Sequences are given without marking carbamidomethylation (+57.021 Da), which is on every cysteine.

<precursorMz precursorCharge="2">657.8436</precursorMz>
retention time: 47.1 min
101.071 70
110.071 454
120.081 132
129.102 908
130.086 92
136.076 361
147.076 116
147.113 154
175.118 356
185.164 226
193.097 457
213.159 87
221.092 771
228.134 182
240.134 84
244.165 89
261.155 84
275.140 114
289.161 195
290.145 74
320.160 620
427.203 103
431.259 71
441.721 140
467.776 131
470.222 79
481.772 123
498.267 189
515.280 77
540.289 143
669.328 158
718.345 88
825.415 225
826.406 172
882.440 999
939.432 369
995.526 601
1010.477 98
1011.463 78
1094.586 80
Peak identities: 110.07 = imm. H, 136.08 = imm. Y, 175.12 = y1, 185.16 = int(VL-CO), 193.10 = a2, 213.16 = int(VL), 221.09 = b2, 228.13 = int(LGG), 290.15 = y2, 320.16 = b3, 427.20 = y3, 441.72 = y8 2+, 498.27 = y9 2+, 540.29 = y4, 669.33 = y5, 825.42 = y7, 882.44 = y8, 995.53 = y9, 1094.59 = y10
Top candidate: GYVLGGVELHDR
How sure: very high, 99%
Alternatives: none
Elemental formula: C58H91N17O18 | Bonds covered: 9 of 11 | Observed mass: 1313.673 Da

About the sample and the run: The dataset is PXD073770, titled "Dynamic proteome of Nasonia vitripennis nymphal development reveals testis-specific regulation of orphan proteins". Sampled organism(s): Nasonia vitripennis. Proteins were proteolysed with trypsin. MS/MS acquired on Q Exactive HF.